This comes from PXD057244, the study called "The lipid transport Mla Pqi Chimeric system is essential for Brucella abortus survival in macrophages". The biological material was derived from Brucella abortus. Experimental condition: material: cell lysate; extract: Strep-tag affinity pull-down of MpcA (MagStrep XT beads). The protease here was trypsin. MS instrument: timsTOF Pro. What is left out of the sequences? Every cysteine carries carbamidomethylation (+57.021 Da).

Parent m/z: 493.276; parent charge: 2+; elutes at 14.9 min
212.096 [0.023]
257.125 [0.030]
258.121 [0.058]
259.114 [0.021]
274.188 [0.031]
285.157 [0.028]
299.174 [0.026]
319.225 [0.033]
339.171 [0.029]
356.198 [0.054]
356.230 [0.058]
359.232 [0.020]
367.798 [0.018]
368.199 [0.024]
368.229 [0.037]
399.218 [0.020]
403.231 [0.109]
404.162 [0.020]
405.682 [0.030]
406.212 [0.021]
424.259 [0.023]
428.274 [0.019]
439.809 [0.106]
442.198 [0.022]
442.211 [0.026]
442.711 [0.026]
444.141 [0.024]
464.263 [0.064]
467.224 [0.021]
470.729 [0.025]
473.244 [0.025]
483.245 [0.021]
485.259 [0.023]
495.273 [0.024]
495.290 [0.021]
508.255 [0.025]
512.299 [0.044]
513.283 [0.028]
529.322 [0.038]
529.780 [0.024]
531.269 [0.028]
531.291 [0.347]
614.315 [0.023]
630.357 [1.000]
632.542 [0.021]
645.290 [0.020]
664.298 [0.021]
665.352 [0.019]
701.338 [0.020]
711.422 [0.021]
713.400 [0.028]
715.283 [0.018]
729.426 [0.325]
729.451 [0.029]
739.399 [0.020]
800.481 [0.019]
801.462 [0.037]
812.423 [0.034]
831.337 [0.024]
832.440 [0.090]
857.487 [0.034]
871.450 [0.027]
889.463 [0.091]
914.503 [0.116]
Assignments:
  274.188 y2+ +VR
  403.231 y3+ +E
  531.291 y4+ +Q
  630.357 y5+ +V
  729.426 y6+ +V
  857.487 y8+ +GA
  914.503 y9+ +G
  257.125 b4+
  356.198 b5+ +V
  513.283 y4-H2O+
  711.422 y6-H2O+
  285.157 internal-GGAV
Suggested sequence: AGGAVVQEVR, firm, 99%
Modifications: none; Elemental formula: C41H72N14O14; Monoisotopic mass: 984.5352 Da; Bonds covered: 7 of 9; Protein: K(+)-insensitive pyrophosphate-energized proton pump (hppA, Q57DX9); Order not fixed by the main ion series: G3-A4, V9-R10